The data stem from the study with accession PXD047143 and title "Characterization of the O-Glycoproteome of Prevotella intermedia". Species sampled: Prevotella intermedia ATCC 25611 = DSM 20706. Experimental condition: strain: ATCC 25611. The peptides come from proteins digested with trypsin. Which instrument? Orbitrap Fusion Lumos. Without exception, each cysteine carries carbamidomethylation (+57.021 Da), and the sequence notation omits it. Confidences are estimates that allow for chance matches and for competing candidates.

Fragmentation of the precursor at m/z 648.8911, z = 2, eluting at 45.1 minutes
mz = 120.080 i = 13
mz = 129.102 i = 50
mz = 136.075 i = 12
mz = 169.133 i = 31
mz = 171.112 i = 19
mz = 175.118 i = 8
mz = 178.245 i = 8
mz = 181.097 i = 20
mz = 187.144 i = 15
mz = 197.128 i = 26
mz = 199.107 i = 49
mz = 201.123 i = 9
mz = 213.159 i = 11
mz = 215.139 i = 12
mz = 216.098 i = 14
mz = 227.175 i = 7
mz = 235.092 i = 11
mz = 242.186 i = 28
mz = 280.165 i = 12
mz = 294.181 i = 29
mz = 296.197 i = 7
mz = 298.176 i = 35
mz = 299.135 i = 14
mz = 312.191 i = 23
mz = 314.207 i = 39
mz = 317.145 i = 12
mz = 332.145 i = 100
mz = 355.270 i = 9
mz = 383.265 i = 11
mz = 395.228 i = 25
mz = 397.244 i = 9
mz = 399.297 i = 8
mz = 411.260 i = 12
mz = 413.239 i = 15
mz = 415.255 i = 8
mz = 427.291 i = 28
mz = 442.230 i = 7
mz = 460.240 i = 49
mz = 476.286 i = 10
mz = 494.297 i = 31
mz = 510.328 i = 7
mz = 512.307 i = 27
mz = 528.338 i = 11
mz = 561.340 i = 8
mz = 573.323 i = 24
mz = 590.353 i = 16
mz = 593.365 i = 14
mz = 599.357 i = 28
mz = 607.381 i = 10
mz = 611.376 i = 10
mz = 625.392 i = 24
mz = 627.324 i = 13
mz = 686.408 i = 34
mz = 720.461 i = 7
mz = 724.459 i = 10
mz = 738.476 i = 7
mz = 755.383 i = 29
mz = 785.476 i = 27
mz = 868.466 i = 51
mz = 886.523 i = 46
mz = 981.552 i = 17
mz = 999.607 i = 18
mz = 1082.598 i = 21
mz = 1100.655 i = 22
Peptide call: VPTLTVIIKPTD
Match probability: 99%
Mods: none
Formula: C60H105N13O18
Monoisotopic mass: 1295.7701 Da
Error: -1.9 ppm
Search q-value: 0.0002
Termini: one end was not made by the enzyme
Order not shown by the fragments: T11-D12
Annotated peaks:
- a2, 169.13
- PT-CO internal, 171.11
- PT-H2O internal, 181.10
- TL-CO internal, 187.14
- b2, 197.13
- PT internal, 199.11
- TV internal, 201.12
- VI internal, 213.16
- TL internal, 215.14
- II internal, 227.18
- y2, 235.09
- IK internal, 242.19
- b3-H2O, 280.17
- PTL-H2O internal, 294.18
- LTV-H2O internal, 296.20
- b3, 298.18
- PTL internal, 312.19
- LTV internal, 314.21
- y3, 332.15
- IIK internal, 355.27
- a4, 383.27
- b4, 411.26
- PTLT internal, 413.24
- TLTV internal, 415.26
- LTVI internal, 427.29
- y4-H2O, 442.23
- y4, 460.24
- b5-H2O, 494.30
- b5, 512.31
- y5, 573.32
- y11-H2O²⁺, 590.35
- b6-H2O, 593.37
- y11²⁺, 599.36
- b6, 611.38
- PTLTVI internal, 625.39
- y6, 686.41
- b7, 724.46
- y7, 785.48
- y8, 886.52
- y9, 999.61
- y10, 1100.66